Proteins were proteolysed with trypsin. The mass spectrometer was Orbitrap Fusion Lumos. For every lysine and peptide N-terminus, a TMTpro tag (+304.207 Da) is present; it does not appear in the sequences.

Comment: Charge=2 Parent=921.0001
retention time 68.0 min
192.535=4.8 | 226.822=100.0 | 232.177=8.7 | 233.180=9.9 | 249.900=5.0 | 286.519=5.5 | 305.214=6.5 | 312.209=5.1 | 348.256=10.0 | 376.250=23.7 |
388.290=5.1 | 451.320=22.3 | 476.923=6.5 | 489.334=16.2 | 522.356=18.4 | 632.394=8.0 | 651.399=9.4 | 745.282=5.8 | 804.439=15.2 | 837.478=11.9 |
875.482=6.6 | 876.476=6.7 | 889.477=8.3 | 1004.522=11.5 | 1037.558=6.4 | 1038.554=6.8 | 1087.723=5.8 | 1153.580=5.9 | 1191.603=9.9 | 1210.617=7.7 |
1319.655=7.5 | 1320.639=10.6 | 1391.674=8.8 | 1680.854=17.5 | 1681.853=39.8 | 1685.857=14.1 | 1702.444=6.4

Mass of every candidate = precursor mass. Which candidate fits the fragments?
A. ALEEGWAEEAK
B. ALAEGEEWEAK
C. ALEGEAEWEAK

C, peptide ALEGEAEWEAK. Per candidate, the matched b and y ions number 8 for A, 9 for B and 11 for C.

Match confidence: 99%
Fragment annotation: 305.214 intact tag | 348.256 a1 | 376.250 b1 | 451.320 y1 | 489.334 b2 | 522.356 y2 | 651.399 y3 | 804.439 b5 | 837.478 y4 | 875.482 b6 | 1004.522 b7 | 1037.558 y6 | 1038.554 y6 M+1 | 1319.655 b9